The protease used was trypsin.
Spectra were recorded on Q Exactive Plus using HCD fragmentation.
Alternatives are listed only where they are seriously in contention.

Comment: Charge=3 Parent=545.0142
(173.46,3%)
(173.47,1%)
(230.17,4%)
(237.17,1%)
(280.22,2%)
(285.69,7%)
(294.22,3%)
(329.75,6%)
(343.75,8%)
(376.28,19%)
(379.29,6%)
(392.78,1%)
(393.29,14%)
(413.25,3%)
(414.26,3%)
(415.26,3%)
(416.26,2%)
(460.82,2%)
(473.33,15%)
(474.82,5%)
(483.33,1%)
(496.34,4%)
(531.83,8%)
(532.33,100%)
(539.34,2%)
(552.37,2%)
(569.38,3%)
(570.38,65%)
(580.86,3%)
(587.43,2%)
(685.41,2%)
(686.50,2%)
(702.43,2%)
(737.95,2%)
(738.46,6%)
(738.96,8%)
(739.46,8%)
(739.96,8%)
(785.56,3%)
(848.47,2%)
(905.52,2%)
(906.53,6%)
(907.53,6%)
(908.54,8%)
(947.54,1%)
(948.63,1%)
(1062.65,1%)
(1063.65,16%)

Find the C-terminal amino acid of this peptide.
K (lysine).

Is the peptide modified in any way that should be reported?
Yes, it has a TMT 6/10/11-plex tag on the N-terminus, a TMT 6/10/11-plex tag on K1 and a TMT 6/10/11-plex tag on K8.

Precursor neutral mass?
Subtract 1.00728 from the m/z and multiply the result by 3: 1632.021 Da.

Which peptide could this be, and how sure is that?
- (+229.16)-K(+229.16)VVYDPPK(+229.16)	very high, 99%

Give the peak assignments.
230.17 is cleaved tag, 237.17 is y(2)²⁺, 285.69 is y(3)²⁺, 294.22 is b(1)²⁺, 343.75 is b(2)²⁺, 376.28 is y(1), 393.29 is b(3)²⁺, 473.33 is y(2), 474.82 is b(4)²⁺, 532.33 is b(5)²⁺, 539.34 is prec-NH3³⁺, 552.37 is y(3)-H2O, 570.38 is y(3), 580.86 is b(6)²⁺, 587.43 is b(1), 685.41 is y(4), 686.50 is b(2), 785.56 is b(3), 848.47 is y(5), 947.54 is y(6), 948.63 is b(4), 1063.65 is b(5)

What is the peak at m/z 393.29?
m/z 393.29 corresponds to b(3)²⁺, i.e. the first 3 residues (KVV), charge 2+.

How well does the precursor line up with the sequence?
By calculation the m/z is 545.0146, which means an error of -0.7 ppm.

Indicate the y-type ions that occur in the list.
y1, y2, y3, y4, y5 and y6.

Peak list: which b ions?
b1, b2, b3, b4, b5 and b6.